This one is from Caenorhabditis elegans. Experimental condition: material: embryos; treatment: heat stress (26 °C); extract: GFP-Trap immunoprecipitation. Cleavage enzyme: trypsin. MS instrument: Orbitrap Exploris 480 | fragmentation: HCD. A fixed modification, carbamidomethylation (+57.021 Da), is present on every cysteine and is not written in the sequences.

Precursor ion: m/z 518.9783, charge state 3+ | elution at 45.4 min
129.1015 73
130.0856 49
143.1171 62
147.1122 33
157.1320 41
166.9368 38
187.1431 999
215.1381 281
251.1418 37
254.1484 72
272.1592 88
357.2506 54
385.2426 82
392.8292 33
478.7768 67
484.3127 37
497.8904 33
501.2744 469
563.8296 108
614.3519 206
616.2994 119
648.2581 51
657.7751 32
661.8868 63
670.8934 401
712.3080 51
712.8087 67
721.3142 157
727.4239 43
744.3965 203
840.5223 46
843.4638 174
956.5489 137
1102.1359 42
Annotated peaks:
m/z 501.2744: y4
m/z 251.1418: y4²⁺
m/z 616.2994: y5 +D
m/z 744.3965: y6 +K
m/z 843.4638: y7 +V
m/z 956.5489: y8 +L
m/z 478.7768: y8²⁺
m/z 563.8296: y10²⁺ +GL
m/z 614.3519: y11²⁺ +T
m/z 670.8934: y12²⁺ +L
m/z 215.1381: b2 +TL
m/z 661.8868: y12-H2O²⁺
m/z 187.1431: a2
m/z 254.1484: internal LTG-H2O
m/z 272.1592: internal LTG
m/z 385.2426: internal LLTG
Sequence: TLLTGLLVKDPTQR
Probability correct: 0.99
Alternative assignments: none
PTMs: none | Theoretical neutral mass: 1553.9141 Da | Mass error: -0.7 ppm | Share of listed intensity explained: 79% | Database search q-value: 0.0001 | Observed mass: 1553.913 Da | Order not fixed by the main ion series: T1-L2, G5-L6, P11-R14